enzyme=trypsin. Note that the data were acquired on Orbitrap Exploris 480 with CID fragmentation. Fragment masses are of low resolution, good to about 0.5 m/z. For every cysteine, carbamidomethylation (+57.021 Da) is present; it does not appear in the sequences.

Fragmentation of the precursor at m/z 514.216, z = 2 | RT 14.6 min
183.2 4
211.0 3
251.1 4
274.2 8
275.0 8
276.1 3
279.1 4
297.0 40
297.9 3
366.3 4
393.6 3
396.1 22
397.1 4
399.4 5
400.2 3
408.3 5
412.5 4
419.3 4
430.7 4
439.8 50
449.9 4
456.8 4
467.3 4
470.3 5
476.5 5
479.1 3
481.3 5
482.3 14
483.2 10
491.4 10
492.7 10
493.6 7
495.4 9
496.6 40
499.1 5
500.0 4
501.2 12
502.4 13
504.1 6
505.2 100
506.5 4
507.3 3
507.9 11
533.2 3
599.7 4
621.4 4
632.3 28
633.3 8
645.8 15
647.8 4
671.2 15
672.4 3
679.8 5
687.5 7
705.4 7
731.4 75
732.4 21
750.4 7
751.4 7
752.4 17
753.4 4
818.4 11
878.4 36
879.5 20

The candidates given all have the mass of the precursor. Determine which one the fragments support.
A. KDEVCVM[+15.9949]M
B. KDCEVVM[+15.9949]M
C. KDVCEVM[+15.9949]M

(B)
Compare the matched b and y ions: 7 for A, 9 for B and 7 for C.

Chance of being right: 95%
Assigned peaks: [(505.2, "p-H2O++"), (731.4, "b6+"), (439.8, "b7++"), (297.0, "y2+"), (878.4, "b7+"), (632.3, "b5+"), (396.1, "y3+"), (732.4, "b6+ isotope"), (879.5, "b7+ isotope"), (495.4, "y4+"), (633.3, "b5+ isotope"), (279.1, "y2-H2O+"), (397.1, "y3+ isotope"), (533.2, "b4+")]